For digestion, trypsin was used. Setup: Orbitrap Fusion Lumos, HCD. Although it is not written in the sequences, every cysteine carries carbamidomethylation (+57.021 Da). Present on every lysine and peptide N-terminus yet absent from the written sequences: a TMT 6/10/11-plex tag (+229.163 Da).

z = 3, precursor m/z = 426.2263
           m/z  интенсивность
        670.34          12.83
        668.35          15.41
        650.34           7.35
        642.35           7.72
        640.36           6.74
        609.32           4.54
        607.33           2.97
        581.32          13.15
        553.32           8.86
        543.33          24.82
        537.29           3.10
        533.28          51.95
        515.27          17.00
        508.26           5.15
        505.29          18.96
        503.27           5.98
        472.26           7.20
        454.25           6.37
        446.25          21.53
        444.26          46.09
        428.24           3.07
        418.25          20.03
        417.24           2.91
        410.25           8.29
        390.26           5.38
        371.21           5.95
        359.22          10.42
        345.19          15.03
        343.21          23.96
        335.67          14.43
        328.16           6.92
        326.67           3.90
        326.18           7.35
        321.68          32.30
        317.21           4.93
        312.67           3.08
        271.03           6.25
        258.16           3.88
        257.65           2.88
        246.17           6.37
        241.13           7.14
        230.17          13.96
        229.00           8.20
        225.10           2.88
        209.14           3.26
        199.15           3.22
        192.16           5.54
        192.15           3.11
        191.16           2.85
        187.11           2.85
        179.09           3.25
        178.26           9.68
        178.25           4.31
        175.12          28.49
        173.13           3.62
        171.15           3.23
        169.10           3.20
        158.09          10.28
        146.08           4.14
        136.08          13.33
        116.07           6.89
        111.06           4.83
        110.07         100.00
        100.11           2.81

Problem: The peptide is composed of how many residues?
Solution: The peptide is 9 residues long.

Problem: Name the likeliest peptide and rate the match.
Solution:
* STYSHEPAR (confidence 0.90)

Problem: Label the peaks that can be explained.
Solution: y1 +R = 175.12, y3 +PA = 343.21, y4 +E = 472.26, y5 +H = 609.32, b1 +S = 317.21, b2 +T = 418.25, b3 +Y = 581.32, b4 +S = 668.35, y1-NH3 = 158.09, y3-NH3 = 326.18, y4-H2O = 454.25, b4-H2O = 650.34, a2 = 390.26, a3 = 553.32, a4 = 640.36, Imm-H = 110.07, Imm-Y = 136.08, cleaved tag = 230.17